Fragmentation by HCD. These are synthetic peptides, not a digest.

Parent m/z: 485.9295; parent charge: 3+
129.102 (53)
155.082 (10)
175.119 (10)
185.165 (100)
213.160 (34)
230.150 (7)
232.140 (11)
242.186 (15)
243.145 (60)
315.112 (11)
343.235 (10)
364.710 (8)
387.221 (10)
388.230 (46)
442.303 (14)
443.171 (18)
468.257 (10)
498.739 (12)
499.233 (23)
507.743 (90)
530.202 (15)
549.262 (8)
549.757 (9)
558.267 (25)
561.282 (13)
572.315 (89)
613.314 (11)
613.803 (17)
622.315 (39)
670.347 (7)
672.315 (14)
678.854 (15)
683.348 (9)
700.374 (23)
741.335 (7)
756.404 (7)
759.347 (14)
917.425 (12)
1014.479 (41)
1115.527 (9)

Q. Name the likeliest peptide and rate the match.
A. VLKTPGC[Carbamidomethyl]QSPGVGR
Estimated confidence: 0.99
Competing matches: none found

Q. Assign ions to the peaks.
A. 175.119 [y(1)] | 232.140 [y(2)] | 388.230 [y(4)] | 243.145 [y(5)(2+)] | 572.315 [y(6)] | 700.374 [y(7)] | 917.425 [y(9)] | 1014.479 [y(10)] | 507.743 [y(10)(2+)] | 1115.527 [y(11)] | 558.267 [y(11)(2+)] | 622.315 [y(12)(2+)] | 678.854 [y(13)(2+)] | 213.160 [b(2)] | 442.303 [b(4)] | 756.404 [b(7)] | 468.257 [y(5)-NH3] | 683.348 [y(7)-NH3] | 498.739 [y(10)-H2O(2+)] | 499.233 [y(10)-NH3(2+)] | 549.262 [y(11)-H2O(2+)] | 549.757 [y(11)-NH3(2+)] | 613.314 [y(12)-H2O(2+)] | 613.803 [y(12)-NH3(2+)] | 670.347 [y(13)-NH3(2+)] | 185.165 [a(2)] | 155.082 [int. PG] | 230.150 [int. KT] | 242.186 [int. LK] | 315.112 [int. PGC[Carbamidomethyl]] | 343.235 [int. LKT] | 443.171 [int. PGC[Carbamidomethyl]Q] | 530.202 [int. PGC[Carbamidomethyl]QS]

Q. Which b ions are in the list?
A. b2, b4 and b7.

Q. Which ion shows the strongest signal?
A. Ion a(2) is the peak at m/z 185.165: the first 2 residues (VL), charge 1+, minus CO.

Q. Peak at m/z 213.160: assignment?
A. Ion b(2) is the peak at m/z 213.160: the first 2 residues (VL), charge 1+.